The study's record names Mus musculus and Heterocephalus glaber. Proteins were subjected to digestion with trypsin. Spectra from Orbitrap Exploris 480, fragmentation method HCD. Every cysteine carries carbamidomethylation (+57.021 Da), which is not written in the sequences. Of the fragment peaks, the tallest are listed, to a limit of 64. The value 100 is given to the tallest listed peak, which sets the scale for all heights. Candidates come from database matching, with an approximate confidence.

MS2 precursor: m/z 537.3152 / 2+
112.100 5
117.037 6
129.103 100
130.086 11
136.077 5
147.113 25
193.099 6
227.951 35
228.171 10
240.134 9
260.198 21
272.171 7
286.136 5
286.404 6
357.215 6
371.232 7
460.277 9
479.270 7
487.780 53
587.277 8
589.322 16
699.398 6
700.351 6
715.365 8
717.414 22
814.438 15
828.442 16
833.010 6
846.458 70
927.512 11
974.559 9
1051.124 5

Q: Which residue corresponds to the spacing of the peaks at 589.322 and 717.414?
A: Subtraction gives 128.092, which matches the residue mass of lysine (K) (128.095).

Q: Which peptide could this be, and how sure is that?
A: VKEKEAELK, almost certain

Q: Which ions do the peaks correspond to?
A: 147.11 [y1], 260.20 [y2], 460.28 [y4], 589.32 [y5], 717.41 [y6], 846.46 [y7], 974.56 [y8], 487.78 [y8^2+], 228.17 [b2], 357.22 [b3], 814.44 [b7], 927.51 [b8], 129.10 [y1-18], 130.09 [y1-17], 371.23 [y3-18], 699.40 [y6-18], 828.44 [y7-18], 479.27 [y8-17^2+]

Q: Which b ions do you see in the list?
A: b2, b3, b7 and b8.

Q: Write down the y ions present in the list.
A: y1, y2, y4, y5, y6, y7 and y8.

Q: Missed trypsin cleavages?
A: Yes: after K2 and K4 (2 in all).